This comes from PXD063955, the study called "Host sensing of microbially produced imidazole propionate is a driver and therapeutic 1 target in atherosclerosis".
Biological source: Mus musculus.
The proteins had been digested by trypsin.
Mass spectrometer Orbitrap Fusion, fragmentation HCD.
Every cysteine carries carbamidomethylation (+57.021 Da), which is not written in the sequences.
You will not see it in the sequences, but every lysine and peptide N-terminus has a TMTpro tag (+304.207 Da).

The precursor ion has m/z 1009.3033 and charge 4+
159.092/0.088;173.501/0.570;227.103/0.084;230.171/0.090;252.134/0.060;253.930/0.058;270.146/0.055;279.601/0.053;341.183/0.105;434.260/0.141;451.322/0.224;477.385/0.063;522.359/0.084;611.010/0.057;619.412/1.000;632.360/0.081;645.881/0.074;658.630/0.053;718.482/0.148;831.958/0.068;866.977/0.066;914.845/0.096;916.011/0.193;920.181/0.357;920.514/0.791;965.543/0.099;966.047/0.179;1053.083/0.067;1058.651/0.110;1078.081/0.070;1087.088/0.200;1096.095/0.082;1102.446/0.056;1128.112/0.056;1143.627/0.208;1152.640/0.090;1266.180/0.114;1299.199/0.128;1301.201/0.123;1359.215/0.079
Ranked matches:
* EPTPEKPDTQVVSSSIPEWSATPATAVPAK picked at isotope +1 (0.50)
* EPTPEKPDTQ[+0.9840]VVSSSIPEWSATPATAVPAK (0.10)
* none of these (0.40)
The 1 Da shift has two readings: isotope or deamidation.
Fragment assignments (top candidate): imm(W) 159.092; internal-PE 227.103; internal-ATP-H2O 252.134; internal-ATP 270.146; internal-ATPA 341.183; b(1) 434.260; y(1) 451.322; y(2) 522.359; y(3) 619.412; b(3) 632.360; b(6)++ 645.881; y(4) 718.482; b(11)++ 916.011; b(12)++ 965.543; b(12)++ 13C 966.047; y(8) 1058.651; b(15)-H2O++ 1087.088; b(15)++ 1096.095; b(16)-H2O++ 1143.627; b(16)++ 1152.640; y(22)++ 1266.180